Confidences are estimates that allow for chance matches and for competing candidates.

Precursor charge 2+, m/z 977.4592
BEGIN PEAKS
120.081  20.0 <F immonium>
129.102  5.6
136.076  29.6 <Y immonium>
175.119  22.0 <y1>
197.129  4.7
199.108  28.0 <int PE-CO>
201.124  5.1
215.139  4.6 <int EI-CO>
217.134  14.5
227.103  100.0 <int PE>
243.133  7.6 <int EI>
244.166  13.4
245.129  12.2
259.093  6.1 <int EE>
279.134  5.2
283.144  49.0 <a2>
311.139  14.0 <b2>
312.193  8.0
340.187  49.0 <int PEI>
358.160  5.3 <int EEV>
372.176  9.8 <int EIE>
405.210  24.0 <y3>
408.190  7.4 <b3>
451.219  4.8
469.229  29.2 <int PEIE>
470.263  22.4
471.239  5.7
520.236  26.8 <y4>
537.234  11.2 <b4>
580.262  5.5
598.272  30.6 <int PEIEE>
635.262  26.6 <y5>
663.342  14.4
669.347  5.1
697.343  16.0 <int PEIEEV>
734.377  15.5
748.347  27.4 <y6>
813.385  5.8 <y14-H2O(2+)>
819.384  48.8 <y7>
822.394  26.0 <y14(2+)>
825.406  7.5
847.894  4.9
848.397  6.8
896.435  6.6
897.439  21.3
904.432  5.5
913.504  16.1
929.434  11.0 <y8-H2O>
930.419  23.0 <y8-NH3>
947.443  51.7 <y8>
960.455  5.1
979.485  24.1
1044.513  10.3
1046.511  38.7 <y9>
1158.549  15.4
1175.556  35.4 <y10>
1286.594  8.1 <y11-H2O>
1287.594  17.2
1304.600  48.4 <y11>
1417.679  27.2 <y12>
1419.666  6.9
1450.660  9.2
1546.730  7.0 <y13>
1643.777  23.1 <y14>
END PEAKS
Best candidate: FYPEIEEVQALDDTER, 0.99
Modifications: none
Calculated monoisotopic mass: 1952.9004 Da
Bonds covered: 13 of 15
Protein match: Deoxyuridine 5'-triphosphate nucleotidohydrolase, mitochondrial (DUT, P33316)
Location: 226-241
Protein's organism: Homo sapiens
Peptide ends: one end was not made by the enzyme
Order not fixed by the main ion series: F1-Y2, T14-E15

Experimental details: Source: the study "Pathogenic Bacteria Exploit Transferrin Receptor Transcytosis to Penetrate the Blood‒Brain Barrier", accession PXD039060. The sample under study is from Homo sapiens. Bacteria cross-linked to magnetic beads infected HBMECs (4 h); cells lysed by needle, bacteria-containing vesicles isolated magnetically, boiled in SDS buffer, SDS-PAGE; LC-MS/MS on Q Exactive HF, Proteome Discoverer. Conditions of this sample: strain: HBMEC (human brain microvascular endothelial cells). Digested with trypsin. Instrument and fragmentation method: Q Exactive HF, HCD.